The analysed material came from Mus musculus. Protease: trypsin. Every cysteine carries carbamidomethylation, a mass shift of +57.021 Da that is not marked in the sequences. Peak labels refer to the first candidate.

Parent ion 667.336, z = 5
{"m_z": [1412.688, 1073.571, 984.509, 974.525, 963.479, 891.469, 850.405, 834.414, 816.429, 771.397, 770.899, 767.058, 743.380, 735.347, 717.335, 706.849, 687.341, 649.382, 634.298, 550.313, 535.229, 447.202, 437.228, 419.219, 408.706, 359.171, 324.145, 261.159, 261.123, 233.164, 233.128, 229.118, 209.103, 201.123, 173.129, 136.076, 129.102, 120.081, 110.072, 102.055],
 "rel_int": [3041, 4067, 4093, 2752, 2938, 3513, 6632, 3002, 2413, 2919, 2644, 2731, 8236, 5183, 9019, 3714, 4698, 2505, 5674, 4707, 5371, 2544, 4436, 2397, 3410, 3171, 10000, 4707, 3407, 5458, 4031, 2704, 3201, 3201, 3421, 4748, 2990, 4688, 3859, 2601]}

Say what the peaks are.
717.335 = b6-H2O, 743.380 = y19+++, 850.405 = y8, 634.298 = b5, 535.229 = b4, 735.347 = b6, 136.076 = Imm-Y, 687.341 = y7, 984.509 = y17++, 233.128 = int PY-CO, 110.072 = Imm-H, 706.849 = y13++, 891.469 = y16++, 173.129 = int VT-CO, 408.706 = b7-H2O++, 261.123 = int PY, 201.123 = int VT, 209.103 = b2, 359.171 = b6-H2O++, 1412.688 = y13, 834.414 = b7, 771.397 = y14++ isotope, 767.058 = y20+++, 229.118 = int VE, 770.899 = y14++, 102.055 = Imm-E, 447.202 = int PYW

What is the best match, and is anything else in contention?
HAYYVTVEAAPYWLQKPQSHLYGPGETAR, 99%